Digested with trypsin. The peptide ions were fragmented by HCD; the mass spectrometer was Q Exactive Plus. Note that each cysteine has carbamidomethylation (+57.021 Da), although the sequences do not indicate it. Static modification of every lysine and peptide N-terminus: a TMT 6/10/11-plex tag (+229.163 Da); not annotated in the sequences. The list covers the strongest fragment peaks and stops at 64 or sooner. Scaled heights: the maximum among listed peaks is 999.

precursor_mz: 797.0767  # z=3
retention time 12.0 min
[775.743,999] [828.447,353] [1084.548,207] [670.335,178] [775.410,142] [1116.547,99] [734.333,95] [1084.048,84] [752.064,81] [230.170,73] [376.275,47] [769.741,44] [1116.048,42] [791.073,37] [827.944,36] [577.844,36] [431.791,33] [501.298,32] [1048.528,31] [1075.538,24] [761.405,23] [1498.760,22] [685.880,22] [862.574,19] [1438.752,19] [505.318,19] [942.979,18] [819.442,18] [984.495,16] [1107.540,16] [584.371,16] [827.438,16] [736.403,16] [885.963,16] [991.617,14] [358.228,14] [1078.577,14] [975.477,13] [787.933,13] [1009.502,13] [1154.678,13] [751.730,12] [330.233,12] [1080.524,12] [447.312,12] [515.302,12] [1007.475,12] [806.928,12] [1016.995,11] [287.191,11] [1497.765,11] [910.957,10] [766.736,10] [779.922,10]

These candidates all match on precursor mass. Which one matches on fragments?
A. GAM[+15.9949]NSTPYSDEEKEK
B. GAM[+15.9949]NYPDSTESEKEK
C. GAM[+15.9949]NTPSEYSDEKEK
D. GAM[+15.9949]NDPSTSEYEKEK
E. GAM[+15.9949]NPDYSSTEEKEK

Select D (GAM[+15.9949]NDPSTSEYEKEK). Matches (b and y ions) = 10 for A, 10 for B, 10 for C, 17 for D and 11 for E.

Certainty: very high, 99%
Fragment matches: y1 376.275, y2 505.318, y3 862.574, y3^2+ 431.791, y4 991.617, y5 1154.678, y5^2+ 577.844, y7^2+ 685.880, y8^2+ 736.403, y9^2+ 779.922, y10^2+ 828.447, y11^2+ 885.963, y12^2+ 942.979, b1 287.191, b2 358.228, b5 734.333, b14^2+ 1007.475, y10-18^2+ 819.442, b5-64 670.335, a2 330.233, precursor-64^3+ 775.743, precursor-18^3+ 791.073, whole tag 230.170